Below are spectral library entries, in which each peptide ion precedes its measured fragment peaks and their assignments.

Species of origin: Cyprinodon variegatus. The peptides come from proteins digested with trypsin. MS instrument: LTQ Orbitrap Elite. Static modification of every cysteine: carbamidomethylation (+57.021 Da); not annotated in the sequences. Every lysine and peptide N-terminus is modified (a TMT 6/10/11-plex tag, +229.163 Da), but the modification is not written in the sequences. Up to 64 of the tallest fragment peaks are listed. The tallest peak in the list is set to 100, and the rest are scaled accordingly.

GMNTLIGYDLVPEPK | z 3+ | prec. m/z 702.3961
473.329 100.0 [y2]
746.406 65.4 [b5]
633.323 59.9 [b4]
699.424 31.9 [y4]
429.088 29.8
1194.596 26.6 [b9]
255.249 24.2
251.248 23.6
255.262 18.9
230.170 18.5 [whole tag]
376.276 18.2 [y1]
605.328 15.3 [a4]
199.108 15.2 [PE-CO internal]
718.412 14.9 [a5]
136.075 14.6 [Y immonium]
532.275 14.2 [b3]
1972.725 13.1
859.488 11.9 [b6]
257.255 11.7
1029.605 10.6
257.268 10.4
227.103 9.6 [PE internal]
1453.335 9.5
1285.686 9.4
1894.226 9.3
916.512 9.0 [b7]
1600.106 8.2
303.169 8.0
1615.968 8.0
539.239 7.8
193.097 7.7
1253.942 7.7
1207.637 7.5
1110.231 7.3
557.887 7.0
1396.428 7.0
479.591 6.8
1052.769 6.7
791.858 6.2
704.066 6.2
256.279 6.2
596.989 6.2
591.804 6.0
741.958 5.9
928.331 5.8
657.208 5.7
248.180 5.7
176.029 5.6
679.026 5.4
524.494 5.4
206.141 5.2
533.600 5.2
171.647 5.2
437.238 5.1
438.386 5.1
440.586 5.0
231.502 5.0
227.400 5.0
446.437 5.0
373.207 5.0
110.973 5.0
458.880 4.9
546.055 4.9
190.639 4.8
Confidence in the match: 0.99

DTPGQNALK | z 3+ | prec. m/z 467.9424
444.280 100.0
446.246 14.0 [b2]
489.360 11.0 [y2]
376.276 9.7 [y1]
255.249 7.4
600.319 6.8 [b4]
253.242 5.6
230.170 5.2 [whole tag]
728.378 5.2 [b5]
251.248 5.0
255.261 3.5
345.198 3.4 [b1]
418.250 2.7 [a2]
700.384 2.6 [a5]
257.256 2.6
560.398 2.6 [y3]
515.303 2.1 [a3]
261.269 2.1
257.268 1.8
617.347 1.4
101.071 1.4 [Q immonium]
444.806 1.3
402.220 1.3
Confidence in the match: 0.99

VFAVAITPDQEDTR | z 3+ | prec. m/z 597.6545
547.344 100.0 [b3]
646.413 95.4 [b4]
717.449 72.9 [b5]
860.375 58.3 [y7]
276.167 57.8 [y2]
648.293 26.7 [y5]
763.321 25.3 [y6]
476.307 23.0 [b2]
329.239 20.3 [b1]
230.170 20.0 [whole tag]
175.119 15.9 [y1]
255.249 15.6
429.090 14.8
961.416 12.2 [y8]
251.247 11.0
301.244 10.0 [a1]
253.242 9.8
1697.573 9.1
1505.684 8.7
1547.237 8.6
253.255 8.5
213.087 8.5 [PD internal]
255.261 8.5
1789.219 8.3
391.196 8.2 [y3]
618.414 8.0 [a4]
1670.211 7.8
1542.286 7.6
1085.958 7.6
555.938 7.6
1349.552 7.2
1470.045 7.2
479.832 7.2
727.271 7.0
1200.408 6.8
1276.798 6.7
631.265 6.6 [y5-NH3]
1077.027 6.4
1162.537 6.2
258.156 6.2 [y2-H2O]
233.129 6.1
830.534 6.0 [b6]
546.342 6.0
540.986 5.9
966.102 5.8
862.889 5.7
592.329 5.6
661.855 5.5
833.050 5.5
1287.603 5.5
185.092 5.4 [PD-CO internal]
341.144 5.4 [PDQ internal]
259.141 5.2 [y2-NH3]
391.970 5.2
266.155 5.1
771.210 5.0
120.081 4.9 [F immonium]
510.519 4.7
519.347 4.7 [a3]
585.217 4.6 [PDQED internal]
223.058 4.5
439.930 4.5
321.701 4.5
321.721 4.3
Confidence in the match: 0.99

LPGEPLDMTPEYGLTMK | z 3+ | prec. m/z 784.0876
626.371 100.0 [b4]
343.255 60.3 [b1]
951.534 58.6 [b7]
230.171 54.4 [whole tag]
608.364 46.6 [y3]
326.172 46.3 [PLD internal]
255.249 42.9
376.276 36.0 [y1]
251.248 33.6
227.103 32.6 [EP internal]
778.472 30.7 [y5]
199.108 30.3 [TP internal]
507.316 30.1 [y2]
253.243 29.8
255.261 26.5
284.124 23.6 [PGE internal]
598.376 22.2 [a4]
315.260 21.6 [a1]
1167.622 21.4 [y8]
941.531 18.7 [y6]
609.288 16.0 [PGEPLD internal]
497.328 15.0 [b3]
257.256 12.0
429.089 11.5
104.053 9.9 [M immonium]
136.076 8.9 [Y immonium]
183.150 8.6 [PL-CO internal]
257.268 8.1
721.446 7.7 [y4]
261.268 7.6
1183.617 6.9 [b9]
173.150 6.9
1082.580 6.6 [b8]
447.188 6.2 [PEYG internal]
155.082 6.2 [PG internal]
532.277 5.8
836.508 5.4 [b6]
1873.280 5.3
211.145 4.8 [PL internal]
1812.544 4.7
348.124 4.7 [DMT internal]
1852.015 4.7
445.723 4.5
219.081 4.5
133.087 4.4
563.358 4.3
313.690 4.2
362.217 4.2
1911.026 4.1
1514.848 4.0
1564.584 4.0
1139.613 3.9
181.098 3.9 [TP-H2O internal]
808.520 3.9
1385.704 3.7
102.055 3.6 [E immonium]
1893.166 3.6
171.077 3.6
1070.571 3.5 [y7]
1447.092 3.5
1231.905 3.3
169.135 3.2
1478.572 3.2
233.098 3.2
Confidence in the match: 0.99

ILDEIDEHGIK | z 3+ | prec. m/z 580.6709
255.249 100.0
251.248 91.2
376.276 88.5 [y1]
230.170 72.6 [whole tag]
253.242 55.6
255.261 55.6
546.381 44.8 [y3]
257.268 41.4
257.256 37.7
110.071 36.6 [H immonium]
429.089 29.9
261.269 28.6
700.406 27.9 [b4]
749.368 23.6
928.518 22.3 [b6]
571.366 22.0 [b3]
560.361 17.2
779.379 13.0
343.255 12.2 [b1]
120.081 12.1
721.371 10.4
1057.557 10.3 [b7]
1547.595 10.0
848.434 9.1
489.363 8.7 [y2]
1365.712 8.6
460.225 7.4
273.178 7.4
463.311 7.1
102.055 7.0 [E immonium]
280.685 6.1
315.260 5.9 [a1]
195.089 5.1
Confidence in the match: 0.99